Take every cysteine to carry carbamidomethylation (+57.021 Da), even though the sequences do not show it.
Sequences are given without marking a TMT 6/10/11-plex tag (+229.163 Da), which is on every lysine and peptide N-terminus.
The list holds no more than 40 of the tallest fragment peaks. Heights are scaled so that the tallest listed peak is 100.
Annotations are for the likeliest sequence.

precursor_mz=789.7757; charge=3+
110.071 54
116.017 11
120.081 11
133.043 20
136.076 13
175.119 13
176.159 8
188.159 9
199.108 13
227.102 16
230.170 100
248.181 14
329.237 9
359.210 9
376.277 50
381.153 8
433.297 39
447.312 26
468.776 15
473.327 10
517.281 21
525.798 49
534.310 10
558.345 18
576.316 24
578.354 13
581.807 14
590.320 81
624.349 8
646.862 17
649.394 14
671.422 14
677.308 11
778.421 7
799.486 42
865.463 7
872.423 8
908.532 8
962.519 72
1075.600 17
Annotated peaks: 230.170 = intact tag; 590.320 = b8(2+); 962.519 = y7; 110.071 = imm H; 376.277 = y1; 525.798 = b7(2+); 799.486 = b5; 447.312 = y2; 517.281 = b7-NH3(2+); 558.345 = b3; 646.862 = b9(2+); 1075.600 = y8; 468.776 = b6(2+); 581.807 = b8-NH3(2+); 671.422 = b4; 649.394 = y4; 578.354 = y3; 329.237 = b1; 381.153 = int(HNE); 865.463 = y6
Candidate peptides:
1) VTQLQHNEIIPSEAMAK (secure, 99%)
PTMs: only the fixed ones; Molecular formula: C98[13C]8H177N25[15N]2O31S; Protein match: Out at first protein homolog (OAF, Q86UD1); Observed mass: 2366.305 Da; Peptide ends: one end was not made by the enzyme

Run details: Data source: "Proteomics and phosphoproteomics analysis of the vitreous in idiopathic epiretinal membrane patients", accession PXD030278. Source organism: Homo sapiens. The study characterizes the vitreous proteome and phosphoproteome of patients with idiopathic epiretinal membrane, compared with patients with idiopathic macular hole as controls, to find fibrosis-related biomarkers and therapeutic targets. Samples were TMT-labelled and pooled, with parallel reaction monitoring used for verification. Conditions of this sample: material: vitreous humor. The proteins had been digested by trypsin. The spectra come from Orbitrap Exploris 480, and fragmentation was by HCD.